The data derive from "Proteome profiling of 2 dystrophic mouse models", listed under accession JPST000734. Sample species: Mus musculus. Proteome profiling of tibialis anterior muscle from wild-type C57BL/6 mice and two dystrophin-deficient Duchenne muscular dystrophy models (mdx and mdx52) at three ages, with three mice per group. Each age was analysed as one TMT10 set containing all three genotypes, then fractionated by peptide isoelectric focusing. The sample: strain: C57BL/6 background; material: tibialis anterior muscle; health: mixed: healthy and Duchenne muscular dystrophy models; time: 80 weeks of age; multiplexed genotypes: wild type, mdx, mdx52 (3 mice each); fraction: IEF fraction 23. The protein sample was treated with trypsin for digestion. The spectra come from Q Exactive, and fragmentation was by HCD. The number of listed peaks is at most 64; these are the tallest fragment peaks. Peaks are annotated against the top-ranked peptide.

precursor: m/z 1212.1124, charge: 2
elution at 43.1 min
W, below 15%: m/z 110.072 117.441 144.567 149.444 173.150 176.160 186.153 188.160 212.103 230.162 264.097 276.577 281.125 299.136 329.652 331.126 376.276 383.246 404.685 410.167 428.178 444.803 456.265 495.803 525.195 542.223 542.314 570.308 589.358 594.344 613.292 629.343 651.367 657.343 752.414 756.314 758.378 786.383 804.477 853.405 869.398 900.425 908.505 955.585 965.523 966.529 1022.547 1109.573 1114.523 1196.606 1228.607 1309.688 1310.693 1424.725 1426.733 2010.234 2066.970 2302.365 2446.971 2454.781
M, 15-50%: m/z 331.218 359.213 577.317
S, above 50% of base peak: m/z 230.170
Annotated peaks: y1 (376.276), y2 (594.344), y3 (651.367), y4 (752.414), y6 (908.505), y7 (965.523), y8 (1022.547), y9 (1109.573), y10 (1196.606), y11 (1309.688), y12 (1424.725), b1 (359.213), b2 (456.265), b3 (570.308), b4 (657.343), b5 (786.383), b6 (900.425), b8 (1114.523), y2-NH3 (577.317), a1 (331.218), a3 (542.314), a4 (629.343), int. PN (212.103), int. PNS-H2O (281.125), int. PNS (299.136), int. NSE (331.126), int. PNSE (428.178), int. PNSEN (542.223), intact tag (230.170)
Candidate: [TMT6plex]-EPNSENVDISSGGGVTGW[Dioxidation]K[TMT6plex]
Match confidence: highly likely
Share of listed intensity explained: 78% | Protein: Ras-related protein Rab-10 (Rab10, P61027) | Protein positions: 178-196 | Taxon: Mus musculus | Observed mass: 2422.210 Da | Stretches of unproven order: G14-V15